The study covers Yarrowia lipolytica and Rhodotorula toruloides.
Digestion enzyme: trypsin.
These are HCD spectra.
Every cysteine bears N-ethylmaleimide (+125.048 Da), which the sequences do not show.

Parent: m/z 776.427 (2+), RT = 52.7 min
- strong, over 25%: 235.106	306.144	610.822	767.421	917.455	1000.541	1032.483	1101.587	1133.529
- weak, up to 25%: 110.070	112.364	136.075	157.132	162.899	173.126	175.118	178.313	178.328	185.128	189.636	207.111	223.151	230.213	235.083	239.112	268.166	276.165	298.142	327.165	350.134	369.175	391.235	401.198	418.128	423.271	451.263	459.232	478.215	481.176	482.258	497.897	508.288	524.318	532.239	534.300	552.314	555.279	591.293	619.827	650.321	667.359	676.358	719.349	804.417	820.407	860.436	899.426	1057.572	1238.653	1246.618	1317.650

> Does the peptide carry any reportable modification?
None.

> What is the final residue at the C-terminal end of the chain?
Arginine, written R.

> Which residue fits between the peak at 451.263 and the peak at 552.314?
A difference of 101.051 is observed; it matches threonine (T), residue mass 101.048.

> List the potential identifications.
- SLLHTPVTLANETR, 99%

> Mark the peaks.
1000.541	y9
767.421	parent-H2O++
1101.587	y10
610.822	y11-H2O++
552.314	b5
110.070	immonium H
451.263	b4
1238.653	y11
667.359	y12-H2O++
423.271	a4
619.827	y11++
276.165	y2
804.417	y7
534.300	b5-H2O
173.126	a2
524.318	a5
175.118	y1
676.358	y12++

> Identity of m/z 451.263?
m/z 451.263: b4, the first 4 residues (SLLH), charge 1+.

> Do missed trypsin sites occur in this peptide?
There are none.

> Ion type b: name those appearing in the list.
b4 and b5.

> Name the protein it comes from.
5-methyltetrahydropteroyltriglutamate--homocysteine S-methyltransferase (Rt10032_c10g4171, A0A511KL18, Rhodotorula toruloides), residues 334 to 347 (other genes whose proteins hold it: 3).